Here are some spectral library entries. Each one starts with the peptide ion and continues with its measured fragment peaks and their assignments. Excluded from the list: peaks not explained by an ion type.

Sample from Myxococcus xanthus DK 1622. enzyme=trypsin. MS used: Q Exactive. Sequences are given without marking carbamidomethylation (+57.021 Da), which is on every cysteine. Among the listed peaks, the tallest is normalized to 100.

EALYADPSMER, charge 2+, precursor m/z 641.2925
[102.056, 4] "a1"
[136.076, 53] "immonium Y"
[173.092, 17] "a2"
[175.119, 16] "y1"
[183.077, 11] "b2-18"
[185.093, 1] "internal PS"
[201.087, 47] "b2"
[207.114, 4] "internal YA-28"
[235.109, 4] "internal YA"
[249.160, 12] "internal LY-28"
[277.154, 6] "internal LY"
[296.162, 7] "b3-18"
[304.162, 1] "y2"
[314.170, 11] "b3"
[350.136, 4] "internal YAD"
[445.175, 1] "internal PSME"
[459.226, 4] "b4-18"
[522.232, 1] "y4"
[601.278, 3] "y5-18"
[602.266, 4] "y5-17"
[619.287, 100] "y5"
[734.313, 15] "y6"
[805.352, 29] "y7"
[968.414, 24] "y8"
[1081.495, 5] "y9"
Probability correct: 99%

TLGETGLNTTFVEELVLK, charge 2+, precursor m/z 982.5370
[147.113, 13] "y1"
[159.077, 5] "internal TG"
[171.113, 5] "internal LG"
[187.072, 15] "internal GE"
[187.144, 100] "a2"
[213.086, 10] "internal ET-18"
[215.139, 50] "b2"
[228.134, 11] "internal LN"
[231.099, 6] "internal ET"
[254.149, 5] "b3-18"
[260.196, 21] "y2"
[270.108, 13] "internal GET-18"
[272.160, 32] "b3"
[288.118, 20] "internal GET"
[359.266, 11] "y3"
[373.209, 13] "a4"
[383.192, 9] "b4-18"
[401.205, 20] "b4"
[472.348, 10] "y4"
[484.239, 9] "b5-18"
[541.262, 19] "b6-18"
[601.398, 13] "y5"
[654.351, 14] "b7-18"
[672.352, 5] "b7"
[730.433, 23] "y6"
[829.501, 23] "y7"
[976.575, 26] "y8"
[1077.624, 28] "y9"
[1178.666, 38] "y10"
[1274.701, 5] "y11-18"
[1275.690, 13] "y11-17"
[1292.713, 52] "y11"
[1405.779, 10] "y12"
[1462.812, 46] "y13"
[1563.867, 31] "y14"
[1749.928, 24] "y16"
Probability correct: 99%

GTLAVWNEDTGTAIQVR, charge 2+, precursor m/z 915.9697
[145.098, 30] "internal TA-28"
[159.092, 23] "immonium W"
[173.092, 50] "internal TA"
[175.119, 21] "y1"
[185.127, 5] "internal LA"
[254.150, 42] "b3-18"
[272.161, 31] "b3"
[274.187, 6] "y2"
[315.204, 8] "a4"
[325.186, 6] "b4-18"
[343.198, 54] "b4"
[402.245, 26] "y3"
[414.272, 6] "a5"
[424.255, 18] "b5-18"
[442.264, 16] "b5"
[515.332, 5] "y4"
[586.367, 7] "y5"
[687.419, 5] "y6"
[744.431, 17] "y7"
[845.484, 26] "y8"
[907.457, 7] "parent-17^2"
[960.513, 30] "y9"
[1089.554, 27] "y10"
[1203.597, 54] "y11"
[1389.673, 100] "y12"
[1488.748, 21] "y13"
Probability correct: 99%